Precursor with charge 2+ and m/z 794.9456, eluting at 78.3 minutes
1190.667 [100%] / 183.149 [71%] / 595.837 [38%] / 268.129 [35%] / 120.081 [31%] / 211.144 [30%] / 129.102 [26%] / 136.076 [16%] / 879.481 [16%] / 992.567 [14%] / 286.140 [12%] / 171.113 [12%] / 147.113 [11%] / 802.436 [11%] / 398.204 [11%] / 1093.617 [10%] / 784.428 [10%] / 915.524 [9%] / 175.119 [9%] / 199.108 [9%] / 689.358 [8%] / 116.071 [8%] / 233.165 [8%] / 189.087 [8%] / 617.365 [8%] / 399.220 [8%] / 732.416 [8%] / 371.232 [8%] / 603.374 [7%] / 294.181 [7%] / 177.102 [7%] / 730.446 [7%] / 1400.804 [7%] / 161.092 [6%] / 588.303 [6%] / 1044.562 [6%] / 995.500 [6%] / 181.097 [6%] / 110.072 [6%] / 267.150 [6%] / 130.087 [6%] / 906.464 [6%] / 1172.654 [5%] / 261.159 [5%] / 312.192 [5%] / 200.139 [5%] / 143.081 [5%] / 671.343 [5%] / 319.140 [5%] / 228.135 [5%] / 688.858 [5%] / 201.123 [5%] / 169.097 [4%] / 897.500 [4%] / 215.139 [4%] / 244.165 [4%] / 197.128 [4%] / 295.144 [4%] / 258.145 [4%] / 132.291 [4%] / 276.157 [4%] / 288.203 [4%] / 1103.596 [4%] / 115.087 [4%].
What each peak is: 147.113: y1 +K, 276.157: y2 +Q[Deamidated], 603.374: y5 +TLI, 732.416: y6 +E, 879.481: y7 +F, 992.567: y8 +L, 1093.617: y9 +T, 1190.667: y10 +P, 595.837: y10^2+, 1400.804: y12 +PI, 189.087: b2 +ST, 286.140: b3 +P, 399.220: b4 +I, 129.102: y1-18, 130.087: y1-17, 371.232: y3-18, 1172.654: y10-18, 268.129: b3-18, 161.092: a2, 258.145: a3, 171.113: int(TP-28), 181.097: int(TP-18), 183.149: int(PI-28), 197.128: int(TL-18), 199.108: int(TP), 211.144: int(PI), 215.139: int(TL), 233.165: int(LF-28), 261.159: int(LF), 294.181: int(TPI-18), 312.192: int(TPI), 588.303: int(PTLFE), 120.081: imm(F)
Top hit: STPIPTLFETLIQ[Deamidated]K
Confidence: 99%
Monoisotopic mass: 1587.8760 Da | Share of listed intensity explained: 72% | Backbone bonds with an ion: 10 of 13 | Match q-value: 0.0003 | Stretches of unproven order: S1-T2, T10-I12

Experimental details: Sample: Maribacter sp. MAR_2009_72. Recorded for this sample: strain: MAR_2009_72 (DSM 29384); material: cells; medium: HaHa_100V with 0.3 g/L casamino acids; treatment: galactose; dose: 2 g/L; time: harvest at OD600 0.25. Enzyme used for proteolysis: trypsin. Precursors were fragmented using HCD; instrument: Q Exactive HF.